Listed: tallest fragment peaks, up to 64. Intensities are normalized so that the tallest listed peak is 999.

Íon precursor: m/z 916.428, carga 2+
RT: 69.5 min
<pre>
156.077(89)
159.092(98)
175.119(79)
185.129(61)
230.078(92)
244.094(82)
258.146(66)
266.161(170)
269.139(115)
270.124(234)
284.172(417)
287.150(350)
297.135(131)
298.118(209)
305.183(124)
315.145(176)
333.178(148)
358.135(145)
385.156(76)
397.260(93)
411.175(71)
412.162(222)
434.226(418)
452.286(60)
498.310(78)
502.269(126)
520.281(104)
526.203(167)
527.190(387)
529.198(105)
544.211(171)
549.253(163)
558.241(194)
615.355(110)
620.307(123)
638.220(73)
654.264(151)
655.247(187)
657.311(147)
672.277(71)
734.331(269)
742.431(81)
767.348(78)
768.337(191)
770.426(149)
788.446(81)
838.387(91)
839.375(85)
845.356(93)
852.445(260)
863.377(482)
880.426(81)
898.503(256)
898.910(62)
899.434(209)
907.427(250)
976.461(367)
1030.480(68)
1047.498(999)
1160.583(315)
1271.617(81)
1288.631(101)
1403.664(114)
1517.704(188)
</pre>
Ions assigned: 1047.498 is y10, 863.377 is y8, 434.226 is y4, 527.190 is b4-NH3, 976.461 is y9, 287.150 is a2, 1160.583 is y11, 734.331 is y7, 907.427 is precursor-H2O 2+, 412.162 is b3-NH3, 298.118 is b2-NH3, 768.337 is b6-NH3, 1517.704 is y14, 655.247 is b5-NH3, 315.145 is b2, 544.211 is b4, 526.203 is b4-H2O, 549.253 is y5, 654.264 is b5-H2O, 333.178 is y3, 358.135 is internal NDQ, 297.135 is b2-H2O, 1403.664 is y13, 1288.631 is y12, 159.092 is imm(W), 845.356 is y8-H2O, 230.078 is internal ND, 838.387 is b7-H2O, 839.375 is b7-NH3, 244.094 is internal DQ, 1271.617 is y12-NH3, 767.348 is b6-H2O, 672.277 is b5, 411.175 is b3-H2O, 1030.480 is y10-NH3, 258.146 is y2-H2O, 185.129 is internal IA
Candidate sequences:
#1 QWNDQIAIENADTGEK 99%
Calculated mass: 1830.8384 Da
Cleavages seen: 11 of 15
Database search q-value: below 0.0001
Protein: Luciferin 4-monooxygenase (A0A8R2ARZ8)
Measured neutral mass: 1830.841 Da
Stretches of unproven order: Q1-W2, N10-A11, G14-K16

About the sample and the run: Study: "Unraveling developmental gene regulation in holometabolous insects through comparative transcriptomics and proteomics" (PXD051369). Species of origin: Bombyx mori. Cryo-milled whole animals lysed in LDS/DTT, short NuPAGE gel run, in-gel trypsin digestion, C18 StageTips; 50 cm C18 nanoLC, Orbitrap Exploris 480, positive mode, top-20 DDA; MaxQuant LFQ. Sample conditions: material: whole animal; time: pupa, day 3 post-pupation; stage: pupa. Proteins were proteolysed with trypsin. Peptides were fragmented with HCD and the spectra were recorded on Orbitrap Exploris 480.